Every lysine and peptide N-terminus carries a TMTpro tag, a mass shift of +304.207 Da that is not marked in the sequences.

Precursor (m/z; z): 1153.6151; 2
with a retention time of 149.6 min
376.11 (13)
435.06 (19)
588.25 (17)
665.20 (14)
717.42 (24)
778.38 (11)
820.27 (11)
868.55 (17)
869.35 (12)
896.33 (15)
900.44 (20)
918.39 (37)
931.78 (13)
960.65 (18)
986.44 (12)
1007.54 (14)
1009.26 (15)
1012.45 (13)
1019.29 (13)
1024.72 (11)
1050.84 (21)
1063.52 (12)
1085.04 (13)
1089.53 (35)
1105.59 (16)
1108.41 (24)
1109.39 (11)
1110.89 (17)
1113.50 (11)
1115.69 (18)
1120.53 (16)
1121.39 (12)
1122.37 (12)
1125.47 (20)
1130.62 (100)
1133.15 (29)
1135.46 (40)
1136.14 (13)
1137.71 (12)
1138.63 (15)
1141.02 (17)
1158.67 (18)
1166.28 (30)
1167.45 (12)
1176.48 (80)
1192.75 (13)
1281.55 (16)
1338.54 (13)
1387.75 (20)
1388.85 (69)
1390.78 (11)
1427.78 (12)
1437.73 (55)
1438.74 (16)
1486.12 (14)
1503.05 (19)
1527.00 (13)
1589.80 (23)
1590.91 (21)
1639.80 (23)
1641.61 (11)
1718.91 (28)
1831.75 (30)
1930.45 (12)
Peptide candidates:
1) AVLESNPDSPITITEPYR (firm)
Monoisotopic mass: 2305.2126 Da
Intensity explained: 43%
Cleavages seen: 11 of 17
Protein: Gem-associated protein 5 (Gemin5, B7ZN04)
Location: 616-633
Taxon: Mus musculus
Neutral mass: 2305.216 Da
Residues whose order the peaks leave open: S5-N6, P7-D8, P10-I11, T14-E15, P16-R18
Annotated peaks: y3 435.06; y5 665.20; y6 778.38; y9 1089.53; y10 1176.48; y12 1388.85; y14 1589.80; y15 1718.91; y16 1831.75; b1 376.11; b3 588.25; b4 717.42; b6 918.39; b8 1130.62; b11 1427.78; y10-H2O 1158.67; b6-H2O 900.44; b8-NH3 1113.50; y14 13C 1590.91

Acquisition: Sample species: Mus musculus. Sample details: strain: E14 embryonic stem cells, DPY30-mAID; material: cells; extract: immunoprecipitate; mixed conditions: vehicle (DMSO) 0 h and auxin 8 h; anti-RNA polymerase II and IgG control pull-downs. Proteins were proteolysed with trypsin. Instrument and fragmentation method: Orbitrap Fusion Lumos, CID. Fragment tolerance: 0.5 m/z.